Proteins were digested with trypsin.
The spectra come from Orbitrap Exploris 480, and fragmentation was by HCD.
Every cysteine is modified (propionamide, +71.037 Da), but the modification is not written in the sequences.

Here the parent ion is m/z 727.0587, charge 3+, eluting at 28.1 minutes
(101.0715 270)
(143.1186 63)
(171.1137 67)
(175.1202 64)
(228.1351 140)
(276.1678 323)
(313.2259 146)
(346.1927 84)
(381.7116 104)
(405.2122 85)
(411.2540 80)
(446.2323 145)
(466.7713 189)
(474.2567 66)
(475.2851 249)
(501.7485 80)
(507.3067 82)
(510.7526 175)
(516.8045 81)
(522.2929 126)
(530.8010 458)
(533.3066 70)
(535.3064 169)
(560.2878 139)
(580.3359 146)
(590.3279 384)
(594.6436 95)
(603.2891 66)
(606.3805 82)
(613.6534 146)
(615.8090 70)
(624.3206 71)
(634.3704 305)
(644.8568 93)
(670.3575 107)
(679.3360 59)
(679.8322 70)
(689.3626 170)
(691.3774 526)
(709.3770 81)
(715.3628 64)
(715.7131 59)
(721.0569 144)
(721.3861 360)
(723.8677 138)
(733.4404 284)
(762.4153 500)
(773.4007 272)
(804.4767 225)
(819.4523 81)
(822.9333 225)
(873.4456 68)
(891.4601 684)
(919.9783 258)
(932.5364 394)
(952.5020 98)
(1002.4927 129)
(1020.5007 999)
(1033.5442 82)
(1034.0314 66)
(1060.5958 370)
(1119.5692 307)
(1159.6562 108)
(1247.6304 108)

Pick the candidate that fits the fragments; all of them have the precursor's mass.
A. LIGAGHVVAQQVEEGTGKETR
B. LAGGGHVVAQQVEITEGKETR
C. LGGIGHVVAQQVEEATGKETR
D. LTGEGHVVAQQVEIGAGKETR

LGGIGHVVAQQVEEATGKETR, option C. b and y ions matched in the spectrum: 9 for A, 12 for B, 37 for C and 7 for D.

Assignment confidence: very strong, 99%
Fragment ions: 101.0715: imm. Q; 143.1186: a2; 171.1137: b2; 175.1202: y1; 228.1351: b3; 276.1678: y2; 346.1927: y6++; 381.7116: y7++; 405.2122: y3; 446.2323: y8++; 466.7713: b10++; 501.7485: y9-H2O++; 507.3067: a6; 510.7526: y9++; 522.2929: b11-NH3++; 530.8010: b11++; 533.3066: y4; 535.3064: b6; 560.2878: y10++; 580.3359: b12++; 590.3279: y5; 615.8090: y11-NH3++; 624.3206: y11++; 634.3704: b7; 644.8568: b13++; 670.3575: y19+++; 679.3360: y12-H2O++; 679.8322: y12-NH3++; 689.3626: y20+++; 691.3774: y6; 709.3770: b14++; 721.0569: parent-H2O+++; 721.3861: parent-NH3+++; 723.8677: y13++; 733.4404: b8; 762.4153: y7; 773.4007: y14++; 804.4767: b9; 822.9333: y15++; 873.4456: y8-H2O; 891.4601: y8; 919.9783: y17++; 932.5364: b10; 952.5020: b19++; 1002.4927: y9-H2O; 1020.5007: y9; 1033.5442: y20++; 1060.5958: b11; 1119.5692: y10; 1159.6562: b12; 1247.6304: y11